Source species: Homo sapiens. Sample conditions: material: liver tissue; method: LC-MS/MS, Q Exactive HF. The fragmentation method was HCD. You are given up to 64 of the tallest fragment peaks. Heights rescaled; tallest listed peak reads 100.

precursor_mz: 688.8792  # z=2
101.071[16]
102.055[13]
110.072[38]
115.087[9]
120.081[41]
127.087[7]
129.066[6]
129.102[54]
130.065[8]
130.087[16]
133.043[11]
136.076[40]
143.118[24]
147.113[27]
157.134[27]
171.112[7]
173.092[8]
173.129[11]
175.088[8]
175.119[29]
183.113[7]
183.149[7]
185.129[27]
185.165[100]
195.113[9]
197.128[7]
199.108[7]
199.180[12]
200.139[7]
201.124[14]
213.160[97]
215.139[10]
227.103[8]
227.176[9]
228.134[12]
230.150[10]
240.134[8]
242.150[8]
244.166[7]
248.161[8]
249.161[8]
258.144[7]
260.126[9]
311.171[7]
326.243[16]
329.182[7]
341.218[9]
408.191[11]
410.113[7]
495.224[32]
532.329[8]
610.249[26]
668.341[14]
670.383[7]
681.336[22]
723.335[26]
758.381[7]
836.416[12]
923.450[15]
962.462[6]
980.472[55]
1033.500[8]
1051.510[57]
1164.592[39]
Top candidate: VIIAGSLLDSC(+57.02)TK
Confidence in the match: 0.99
Theoretical neutral mass: 1375.7381 Da; Mass error: +4.2 ppm; Matched intensity: 66%; Bonds covered: 11 of 12; Protein match: T-complex protein 1 subunit delta (CCT4, P50991); Taxon: Homo sapiens; Residues the ladder does not order: V1-I2
Fragment matches:
101.071: internal AG-CO
129.066: internal AG
129.102: y1-H2O
130.087: y1-NH3
133.043: imm C(cam)
147.113: y1
157.134: internal IA-CO
173.129: internal SL-CO
183.113: internal SL-H2O
185.129: internal IA
185.165: a2
199.180: internal II-CO
201.124: internal SL
213.160: b2
227.176: internal II
230.150: y2-H2O
240.134: internal GSL-H2O
242.150: internal IAG
248.161: y2
258.144: internal GSL
326.243: b3
329.182: internal IAGS
408.191: y3
495.224: y4
610.249: y5
723.335: y6
836.416: y7
923.450: y8
962.462: y9-H2O
980.472: y9
1033.500: y10-H2O
1051.510: y10
1164.592: y11